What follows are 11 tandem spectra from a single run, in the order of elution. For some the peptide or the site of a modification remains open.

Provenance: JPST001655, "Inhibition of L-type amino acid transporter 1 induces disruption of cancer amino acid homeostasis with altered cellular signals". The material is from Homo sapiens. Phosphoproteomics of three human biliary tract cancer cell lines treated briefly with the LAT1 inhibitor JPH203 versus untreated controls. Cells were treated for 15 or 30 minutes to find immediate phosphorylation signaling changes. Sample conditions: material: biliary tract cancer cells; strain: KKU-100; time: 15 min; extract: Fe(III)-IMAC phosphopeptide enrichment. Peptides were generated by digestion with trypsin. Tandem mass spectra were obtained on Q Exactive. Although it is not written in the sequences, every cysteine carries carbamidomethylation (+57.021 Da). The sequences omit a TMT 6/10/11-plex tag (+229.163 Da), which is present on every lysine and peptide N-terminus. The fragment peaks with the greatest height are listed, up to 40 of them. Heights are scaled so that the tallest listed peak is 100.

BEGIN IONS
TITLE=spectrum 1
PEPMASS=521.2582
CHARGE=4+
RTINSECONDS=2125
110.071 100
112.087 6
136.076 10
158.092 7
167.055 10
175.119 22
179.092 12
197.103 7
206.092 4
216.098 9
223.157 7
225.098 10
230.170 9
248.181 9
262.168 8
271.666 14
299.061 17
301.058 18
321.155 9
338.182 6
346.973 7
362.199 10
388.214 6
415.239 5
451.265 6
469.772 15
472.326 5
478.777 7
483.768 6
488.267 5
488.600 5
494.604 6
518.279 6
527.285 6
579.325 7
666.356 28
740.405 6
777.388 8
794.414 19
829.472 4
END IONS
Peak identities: 110.07 imm. H | 112.09 imm. R-NH3 | 136.08 imm. Y | 158.09 y1-NH3 | 175.12 y1 | 197.10 int(SH-CO) | 216.10 int(QS) | 225.10 int(SH) | 230.17 whole tag | 271.67 b3-H3PO4++ | 321.16 y2-NH3 | 338.18 y2 | 415.24 b6-H3PO4++ | 451.27 y3 | 483.77 b7-H3PO4++ | 527.29 b8-H3PO4++ | 579.33 y4 | 666.36 y5 | 777.39 y6-NH3 | 794.41 y6 | 829.47 b6-H3PO4
Best match: RSS(ph)LSSHSHQSQIYR
Certainty: 55%
Close rivals: RS(ph)SLSSHSHQSQIYR (prob. 35%); RSSLSS(ph)HSHQSQIYR (prob. 5%)
The doubt is over which residue is modified.

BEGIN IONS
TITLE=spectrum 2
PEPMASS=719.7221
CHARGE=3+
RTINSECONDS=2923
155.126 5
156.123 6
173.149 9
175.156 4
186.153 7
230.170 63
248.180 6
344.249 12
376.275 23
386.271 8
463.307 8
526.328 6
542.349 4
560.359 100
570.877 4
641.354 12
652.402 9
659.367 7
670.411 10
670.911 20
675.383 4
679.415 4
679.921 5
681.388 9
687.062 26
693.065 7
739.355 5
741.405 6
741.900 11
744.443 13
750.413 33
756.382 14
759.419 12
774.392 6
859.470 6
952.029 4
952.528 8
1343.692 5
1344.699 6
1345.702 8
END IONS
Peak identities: 230.17 whole tag | 376.28 y1 | 386.27 b1 | 463.31 y2 | 526.33 b3-H3PO4 | 542.35 y3-H2O | 560.36 y3 | 641.35 b4-H3PO4 | 652.40 y8++ | 675.38 y4 | 687.06 precursor-H3PO4+++ | 750.41 b10-H3PO4++ | 756.38 b5-H3PO4
Best match: RAS(ph)DDGKLTDPSK
Certainty: 65%
Close rivals: RASDDGKLT(ph)DPSK (prob. 35%)
The doubt is over which residue is modified.

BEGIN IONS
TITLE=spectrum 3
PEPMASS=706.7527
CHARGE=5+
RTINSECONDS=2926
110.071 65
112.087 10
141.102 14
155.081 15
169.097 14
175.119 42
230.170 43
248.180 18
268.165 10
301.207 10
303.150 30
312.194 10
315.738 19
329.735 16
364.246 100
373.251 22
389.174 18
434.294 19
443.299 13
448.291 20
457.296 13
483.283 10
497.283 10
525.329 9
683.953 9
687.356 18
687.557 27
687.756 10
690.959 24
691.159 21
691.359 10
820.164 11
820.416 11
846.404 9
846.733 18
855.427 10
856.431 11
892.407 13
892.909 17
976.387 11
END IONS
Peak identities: 110.07 imm. H | 112.09 imm. R-NH3 | 141.10 int(PA-CO) | 155.08 int(PG) | 169.10 int(PA) | 175.12 y1 | 230.17 whole tag | 268.17 int(PGL) | 301.21 b1 | 303.15 y4++ | 329.74 b2++ | 364.25 b3-H3PO4++ | 389.17 y6++ | 448.29 b5-H3PO4++ | 497.28 b5++ | 525.33 b7-H3PO4++ | 846.40 y24+++ | 846.73 y24+++ isotope | 892.41 y16++ | 892.91 y16++ isotope | 976.39 y8-NH3
Best match: AKS(ph)PAPGLASGDRPPSVSSVHSEGDCNRR
Certainty: 85%
Close rivals: something unlisted (prob. 15%)

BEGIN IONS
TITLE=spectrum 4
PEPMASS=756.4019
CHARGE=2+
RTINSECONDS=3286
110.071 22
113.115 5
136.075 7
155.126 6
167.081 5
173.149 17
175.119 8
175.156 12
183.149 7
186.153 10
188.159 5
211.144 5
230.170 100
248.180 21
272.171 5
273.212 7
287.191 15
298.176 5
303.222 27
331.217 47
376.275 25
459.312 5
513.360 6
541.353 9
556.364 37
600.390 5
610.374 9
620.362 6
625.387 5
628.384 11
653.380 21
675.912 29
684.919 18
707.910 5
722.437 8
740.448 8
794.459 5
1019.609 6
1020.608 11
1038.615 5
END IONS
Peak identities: 230.17 whole tag | 298.18 int(PLS) | 303.22 a1 | 331.22 b1 | 376.28 y1 | 459.31 y2-CH4SO | 513.36 a3 | 541.35 b3 | 556.36 y3-CH4SO | 600.39 a4 | 610.37 b4-H2O | 620.36 y3 | 628.38 b4 | 794.46 b6-H3PO4
Best match: TPLSPS(ph)PM(ox)K
Certainty: 90%
Close rivals: TPLS(ph)PSPM(ox)K (prob. 5%)
The doubt is over which residue is modified.

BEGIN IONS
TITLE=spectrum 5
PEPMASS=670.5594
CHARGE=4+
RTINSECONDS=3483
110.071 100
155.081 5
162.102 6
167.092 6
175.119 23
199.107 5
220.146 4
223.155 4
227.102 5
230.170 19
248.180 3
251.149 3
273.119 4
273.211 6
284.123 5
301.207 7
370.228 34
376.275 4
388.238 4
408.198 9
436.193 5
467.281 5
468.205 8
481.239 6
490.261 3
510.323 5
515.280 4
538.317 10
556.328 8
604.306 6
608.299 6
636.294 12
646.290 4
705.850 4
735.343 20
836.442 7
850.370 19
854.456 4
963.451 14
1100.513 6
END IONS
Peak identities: 110.07 imm. H | 155.08 int(PG) | 175.12 y1 | 199.11 int(PE-CO) | 223.16 int(HL-CO) | 227.10 int(PE) | 230.17 whole tag | 251.15 int(HL) | 273.12 y2-NH3 | 273.21 a1 | 284.12 int(PEG) | 301.21 b1 | 370.23 b2-H3PO4 | 436.19 int(PGSGH) | 467.28 b3-H3PO4 | 468.21 b2 | 490.26 y4 | 538.32 b4-H3PO4 | 604.31 y5 | 608.30 a4 | 636.29 b4 | 705.85 b14-H3PO4++ | 735.34 y6 | 836.44 b8-H3PO4 | 850.37 y7 | 963.45 y8 | 1100.51 y9
Best match: AS(ph)PAPGSGHPEGPGAHLDMNSLDR
Certainty: 99%

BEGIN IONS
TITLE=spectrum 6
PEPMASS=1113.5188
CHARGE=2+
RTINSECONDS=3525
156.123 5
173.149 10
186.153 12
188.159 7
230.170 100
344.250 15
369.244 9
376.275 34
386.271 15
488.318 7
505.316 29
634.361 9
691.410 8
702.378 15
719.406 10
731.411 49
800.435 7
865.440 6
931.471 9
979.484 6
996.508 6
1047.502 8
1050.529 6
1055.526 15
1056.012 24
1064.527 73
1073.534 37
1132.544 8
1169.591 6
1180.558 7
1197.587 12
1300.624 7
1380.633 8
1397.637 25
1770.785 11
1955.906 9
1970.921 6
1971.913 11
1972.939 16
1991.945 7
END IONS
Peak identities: 230.17 whole tag | 376.28 y1 | 386.27 b1 | 505.32 y2 | 634.36 y3 | 691.41 a4 | 702.38 b4-NH3 | 719.41 b4 | 731.41 y4 | 800.44 y5-H3PO4 | 865.44 b5-NH3 | 931.47 y6-H3PO4 | 979.48 b6-NH3 | 996.51 b6 | 1064.53 precursor-H3PO4++ | 1132.54 y8-H3PO4 | 1169.59 a8 | 1180.56 b8-NH3 | 1197.59 b8 | 1397.64 b10-H3PO4
Best match: RFGEYNSNMS(ph)PEEK
Certainty: 99%

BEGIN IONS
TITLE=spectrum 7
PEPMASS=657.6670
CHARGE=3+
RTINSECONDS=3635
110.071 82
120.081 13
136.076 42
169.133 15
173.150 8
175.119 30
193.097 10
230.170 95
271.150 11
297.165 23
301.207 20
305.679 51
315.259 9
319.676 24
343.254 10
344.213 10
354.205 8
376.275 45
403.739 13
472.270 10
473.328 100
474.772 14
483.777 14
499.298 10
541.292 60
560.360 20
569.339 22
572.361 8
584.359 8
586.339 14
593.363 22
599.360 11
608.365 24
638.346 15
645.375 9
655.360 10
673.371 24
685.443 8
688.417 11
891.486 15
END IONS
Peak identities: 136.08 imm. Y | 230.17 whole tag | 344.21 b1 | 376.28 y1 | 472.27 b2 | 473.33 y2 | 541.29 b3-H3PO4 | 584.36 y3-NH3 | 638.35 b4-H3PO4 | 688.42 y4 | 891.49 b7-H3PO4
Best match: NQS(ph)PPVGYMSQPK
Certainty: 99%

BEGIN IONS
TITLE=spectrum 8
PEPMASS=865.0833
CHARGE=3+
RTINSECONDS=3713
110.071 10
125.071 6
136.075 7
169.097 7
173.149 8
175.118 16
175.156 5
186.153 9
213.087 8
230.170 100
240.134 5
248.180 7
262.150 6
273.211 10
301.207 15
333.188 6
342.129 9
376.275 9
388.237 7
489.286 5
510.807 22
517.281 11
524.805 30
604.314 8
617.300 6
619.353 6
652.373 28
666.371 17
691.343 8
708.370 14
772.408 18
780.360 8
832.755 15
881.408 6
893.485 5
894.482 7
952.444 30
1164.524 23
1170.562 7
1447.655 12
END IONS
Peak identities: 136.08 imm. Y | 175.12 y1 | 213.09 int(PD) | 230.17 whole tag | 262.15 y2 | 273.21 a1 | 301.21 b1 | 333.19 y3 | 388.24 b2 | 489.29 a3 | 517.28 b3 | 524.81 b6++ | 604.31 b4 | 617.30 y7-H3PO4 | 666.37 b8++ | 691.34 b5 | 772.41 b10++ | 780.36 y8-H3PO4 | 881.41 y9-H3PO4 | 952.44 y10-H3PO4 | 1164.52 y12-H3PO4 | 1447.66 y14-H3PO4
Best match: ASESSKPWPDATYGTGS(ph)ASR
Certainty: 55%
Close rivals: ASESSKPWPDATYGT(ph)GSASR (prob. 40%)
The doubt is over which residue is modified.

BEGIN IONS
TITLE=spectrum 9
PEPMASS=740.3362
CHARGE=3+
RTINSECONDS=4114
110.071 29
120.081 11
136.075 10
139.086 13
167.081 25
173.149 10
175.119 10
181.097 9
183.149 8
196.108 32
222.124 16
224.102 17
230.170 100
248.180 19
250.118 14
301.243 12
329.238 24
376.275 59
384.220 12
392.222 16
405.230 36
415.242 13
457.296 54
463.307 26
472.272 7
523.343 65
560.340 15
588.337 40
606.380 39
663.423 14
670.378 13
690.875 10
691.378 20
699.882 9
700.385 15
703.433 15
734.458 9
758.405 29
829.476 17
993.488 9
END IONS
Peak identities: 120.08 imm. F | 230.17 whole tag | 301.24 a1 | 329.24 b1 | 376.28 y1 | 384.22 y4++ | 457.30 b2 | 523.34 y2 | 560.34 a3 | 588.34 b3 | 606.38 y3-CH4SO | 670.38 y3 | 703.43 y4-CH4SO | 758.41 b5-H3PO4
Best match: VQMTS(ph)PSSTGS(ph)PM(ox)FK
Certainty: 50%
Close rivals: VQMTS(ph)PSS(ph)TGSPM(ox)FK (prob. 10%); VQMTS(ph)PSST(ph)GSPM(ox)FK (prob. 10%); VQMTS(ph)PS(ph)STGSPM(ox)FK (prob. 10%); something unlisted (prob. 20%)
The doubt is over which residue is modified.

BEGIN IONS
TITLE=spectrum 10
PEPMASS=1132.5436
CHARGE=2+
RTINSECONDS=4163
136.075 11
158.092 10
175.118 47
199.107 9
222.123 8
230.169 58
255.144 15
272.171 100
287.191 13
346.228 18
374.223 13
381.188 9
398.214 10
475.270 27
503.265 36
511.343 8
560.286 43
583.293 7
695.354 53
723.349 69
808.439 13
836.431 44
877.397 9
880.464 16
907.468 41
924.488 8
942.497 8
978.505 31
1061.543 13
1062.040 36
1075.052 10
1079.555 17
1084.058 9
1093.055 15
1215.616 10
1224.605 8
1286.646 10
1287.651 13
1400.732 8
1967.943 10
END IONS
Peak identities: 136.08 imm. Y | 158.09 y1-NH3 | 175.12 y1 | 199.11 int(PT) | 230.17 whole tag | 255.14 y2-NH3 | 272.17 y2 | 287.19 b1 | 346.23 a2 | 374.22 b2 | 475.27 a3 | 503.27 b3 | 560.29 b4 | 695.35 a5 | 723.35 b5 | 808.44 a6 | 836.43 b6 | 907.47 b7 | 924.49 y9-H3PO4 | 978.51 b8 | 1061.54 b9-H2O | 1079.56 b9 | 1224.61 b10-H2O
Best match: GSEGYLAATYPTVGQTS(ph)PR
Certainty: 80%
Close rivals: GSEGYLAATYPT(ph)VGQTSPR (prob. 10%); GSEGYLAATYPTVGQT(ph)SPR (prob. 5%)
The doubt is over which residue is modified.

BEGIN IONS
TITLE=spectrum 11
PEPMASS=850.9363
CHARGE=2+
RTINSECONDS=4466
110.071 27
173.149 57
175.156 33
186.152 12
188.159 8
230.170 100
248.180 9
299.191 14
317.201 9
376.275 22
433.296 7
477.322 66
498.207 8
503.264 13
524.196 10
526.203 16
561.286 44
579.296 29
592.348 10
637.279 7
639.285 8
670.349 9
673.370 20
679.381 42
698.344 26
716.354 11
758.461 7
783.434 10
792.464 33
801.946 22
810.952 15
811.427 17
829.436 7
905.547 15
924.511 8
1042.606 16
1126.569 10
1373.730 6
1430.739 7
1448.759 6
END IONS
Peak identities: 110.07 imm. H | 230.17 whole tag | 376.28 y1 | 477.32 y2 | 561.29 b3-H3PO4 | 592.35 y3 | 679.38 y4 | 698.34 b4-H3PO4 | 792.46 y5 | 801.95 precursor-H3PO4++ | 811.43 b5-H3PO4 | 905.55 y6 | 924.51 b6-H3PO4 | 1042.61 y7 | 1126.57 b8-H3PO4
Best match: S(ph)FDHLISDTK
Certainty: 99%